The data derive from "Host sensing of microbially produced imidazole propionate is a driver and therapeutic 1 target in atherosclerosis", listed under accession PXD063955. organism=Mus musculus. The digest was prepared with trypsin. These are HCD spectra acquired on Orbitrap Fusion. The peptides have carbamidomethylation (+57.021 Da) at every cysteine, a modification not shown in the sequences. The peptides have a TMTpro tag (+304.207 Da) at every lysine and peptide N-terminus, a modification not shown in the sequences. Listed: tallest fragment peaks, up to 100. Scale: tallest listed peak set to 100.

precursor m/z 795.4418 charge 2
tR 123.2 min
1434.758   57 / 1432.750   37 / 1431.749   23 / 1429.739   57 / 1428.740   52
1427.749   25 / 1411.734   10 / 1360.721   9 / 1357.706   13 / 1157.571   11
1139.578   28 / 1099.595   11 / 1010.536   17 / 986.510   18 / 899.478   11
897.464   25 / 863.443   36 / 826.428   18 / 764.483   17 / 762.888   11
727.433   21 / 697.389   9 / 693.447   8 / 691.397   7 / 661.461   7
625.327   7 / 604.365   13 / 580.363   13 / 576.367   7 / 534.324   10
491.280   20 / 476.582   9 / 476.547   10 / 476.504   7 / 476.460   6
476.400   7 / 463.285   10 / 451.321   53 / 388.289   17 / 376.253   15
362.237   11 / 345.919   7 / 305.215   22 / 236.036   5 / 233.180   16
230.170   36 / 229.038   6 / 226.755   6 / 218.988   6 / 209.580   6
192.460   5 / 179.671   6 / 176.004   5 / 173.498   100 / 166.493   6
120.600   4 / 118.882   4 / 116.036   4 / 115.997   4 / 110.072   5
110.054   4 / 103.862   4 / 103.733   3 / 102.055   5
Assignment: GELSGDFEK (prob. 99%)
Mods: only the fixed ones
Elemental formula: C58[13C]14H114N12[15N]4O23
Monoisotopic mass: 1588.8594 Da
Precursor mass error: +6.1 ppm
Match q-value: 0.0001
Observed mass: 1588.869 Da
Stretches of unproven order: G5-D6
Annotation: y1 +K = 451.321; y2 +E = 580.363; y3 +F = 727.433; y5 +GD = 899.478; y6 +S = 986.510; y7 +L = 1099.595; b1 +G = 362.237; b2 +E = 491.280; b3 +L = 604.365; b4 +S = 691.397; b6 +GD = 863.443; a2 = 463.285; a3 = 576.367; immonium E = 102.055; cleaved tag = 305.215